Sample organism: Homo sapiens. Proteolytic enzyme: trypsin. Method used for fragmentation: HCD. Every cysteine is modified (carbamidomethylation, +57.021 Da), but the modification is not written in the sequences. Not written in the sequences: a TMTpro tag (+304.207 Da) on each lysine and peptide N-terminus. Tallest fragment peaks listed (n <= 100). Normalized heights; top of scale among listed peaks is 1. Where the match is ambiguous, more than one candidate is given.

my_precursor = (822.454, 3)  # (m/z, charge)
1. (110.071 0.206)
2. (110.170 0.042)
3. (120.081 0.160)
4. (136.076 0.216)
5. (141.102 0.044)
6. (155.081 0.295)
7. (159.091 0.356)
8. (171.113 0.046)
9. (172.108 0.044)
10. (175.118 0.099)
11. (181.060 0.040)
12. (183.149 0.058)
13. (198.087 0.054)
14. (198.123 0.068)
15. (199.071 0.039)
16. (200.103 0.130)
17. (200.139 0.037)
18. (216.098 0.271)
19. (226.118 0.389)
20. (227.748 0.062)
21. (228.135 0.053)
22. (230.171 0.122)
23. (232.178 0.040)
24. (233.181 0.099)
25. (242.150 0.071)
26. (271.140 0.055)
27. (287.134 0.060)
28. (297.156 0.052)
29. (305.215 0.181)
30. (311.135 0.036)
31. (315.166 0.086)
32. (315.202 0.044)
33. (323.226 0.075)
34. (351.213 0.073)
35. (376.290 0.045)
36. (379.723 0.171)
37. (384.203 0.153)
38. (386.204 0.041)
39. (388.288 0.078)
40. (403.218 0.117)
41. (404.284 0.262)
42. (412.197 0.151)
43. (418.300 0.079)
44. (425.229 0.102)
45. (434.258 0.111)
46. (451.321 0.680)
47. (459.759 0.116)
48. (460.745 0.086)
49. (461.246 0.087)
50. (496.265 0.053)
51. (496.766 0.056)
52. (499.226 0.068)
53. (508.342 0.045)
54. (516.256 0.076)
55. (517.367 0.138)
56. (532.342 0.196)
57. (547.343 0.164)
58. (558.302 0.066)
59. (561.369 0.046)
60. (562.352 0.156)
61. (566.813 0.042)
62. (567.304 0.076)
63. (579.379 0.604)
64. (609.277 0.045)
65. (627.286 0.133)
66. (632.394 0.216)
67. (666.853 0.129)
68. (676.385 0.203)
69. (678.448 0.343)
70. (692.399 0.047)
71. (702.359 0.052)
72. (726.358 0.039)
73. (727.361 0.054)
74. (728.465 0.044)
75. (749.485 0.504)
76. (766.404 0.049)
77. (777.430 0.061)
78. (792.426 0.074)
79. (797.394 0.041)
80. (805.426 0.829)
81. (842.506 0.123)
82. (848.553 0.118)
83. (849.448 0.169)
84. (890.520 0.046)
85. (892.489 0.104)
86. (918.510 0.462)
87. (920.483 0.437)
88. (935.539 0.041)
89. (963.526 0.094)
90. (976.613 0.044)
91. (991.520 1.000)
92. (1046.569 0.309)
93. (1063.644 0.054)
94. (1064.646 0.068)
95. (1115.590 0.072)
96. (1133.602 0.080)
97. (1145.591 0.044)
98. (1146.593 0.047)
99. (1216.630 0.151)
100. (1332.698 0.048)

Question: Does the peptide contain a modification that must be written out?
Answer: No modification to report.

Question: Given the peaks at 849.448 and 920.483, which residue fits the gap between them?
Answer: Between the peaks lies a gap of 71.035, matching alanine (A), for which the residue mass is 71.037.

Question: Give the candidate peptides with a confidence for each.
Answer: VLDCGAAPGAWSQVAVQK [0.99]

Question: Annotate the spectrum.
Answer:
451.321	y1
579.379	y2
678.448	y3
749.485	y4
848.553	y5
976.613	y6
1063.644	y7
404.284	b1
517.367	b2
632.394	b3
792.426	b4
849.448	b5
920.483	b6
991.520	b7
1145.591	b9
1216.630	b10
561.369	y2-H2O
562.352	y2-NH3
376.290	a1
892.489	a6
963.526	a7
200.103	int GAA
226.118	int APG
297.156	int GAAP
315.166	int SQV
386.204	int SQVA
412.197	int PGAW
627.286	int PGAWSQ
159.091	imm. W
305.215	intact tag
1064.646	y7 iso1
1146.593	b9 iso1

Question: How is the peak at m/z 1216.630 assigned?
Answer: The peak at m/z 1216.630 is b10: the first 10 residues (VLDCGAAPGA), charge 1+.